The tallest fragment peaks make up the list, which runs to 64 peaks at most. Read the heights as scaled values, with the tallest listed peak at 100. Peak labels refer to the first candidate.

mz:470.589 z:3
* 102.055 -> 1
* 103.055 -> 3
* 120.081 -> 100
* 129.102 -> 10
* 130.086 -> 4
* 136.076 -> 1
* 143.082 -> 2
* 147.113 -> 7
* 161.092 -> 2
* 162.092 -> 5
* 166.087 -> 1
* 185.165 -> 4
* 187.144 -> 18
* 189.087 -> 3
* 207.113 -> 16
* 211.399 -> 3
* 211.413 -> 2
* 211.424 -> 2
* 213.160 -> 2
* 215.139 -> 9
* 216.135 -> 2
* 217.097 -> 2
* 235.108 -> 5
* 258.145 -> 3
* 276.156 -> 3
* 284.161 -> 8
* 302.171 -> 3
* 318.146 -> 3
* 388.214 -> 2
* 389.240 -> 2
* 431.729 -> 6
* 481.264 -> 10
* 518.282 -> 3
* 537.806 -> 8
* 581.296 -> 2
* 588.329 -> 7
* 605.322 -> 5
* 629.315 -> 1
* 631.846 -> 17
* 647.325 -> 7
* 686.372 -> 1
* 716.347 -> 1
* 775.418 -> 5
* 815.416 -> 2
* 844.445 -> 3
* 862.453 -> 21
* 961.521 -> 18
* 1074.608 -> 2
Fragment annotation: 147.113 = y1 +K, 276.156 = y2 +E, 389.240 = y3 +L, 518.282 = y4 +E, 647.325 = y5 +E, 775.418 = y6 +K, 388.214 = y6 2+, 862.453 = y7 +S, 431.729 = y7 2+, 961.521 = y8 +V, 481.264 = y8 2+, 1074.608 = y9 +I, 537.806 = y9 2+, 588.329 = y10 2+ +T, 631.846 = y11 2+ +S, 235.108 = b2 +FS, 129.102 = y1-H2O, 130.086 = y1-NH3, 258.145 = y2-H2O, 629.315 = y5-H2O, 844.445 = y7-H2O, 217.097 = b2-H2O, 318.146 = b3-H2O, 207.113 = a2, 161.092 = int ST-CO, 185.165 = int IV-CO, 187.144 = int TI-CO, 189.087 = int ST, 213.160 = int IV, 215.139 = int TI, 216.135 = int SK, 284.161 = int STI-H2O, 302.171 = int STI, 102.055 = imm. E, 120.081 = imm. F
Possible peptides:
- FSTIVSKEELEK: 0.99
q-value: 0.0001
Protein match: PilJ protein (pilJ, P73173)
Residues: 360-371
Organism: Synechocystis sp.
Order not shown by the fragments: none

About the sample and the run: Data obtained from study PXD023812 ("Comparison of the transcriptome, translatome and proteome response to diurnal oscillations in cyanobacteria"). Sample source (organism): Synechocystis sp. PCC 6803 substr. GT-I. The sample: strain: PCC 6803 substrain GT-I; material: cells; medium: BG-11; setting: turbidostat photobioreactor, artificial day-night light regime, 7% CO2. The proteins were cleaved with trypsin. Acquisition: HCD on Q Exactive HF.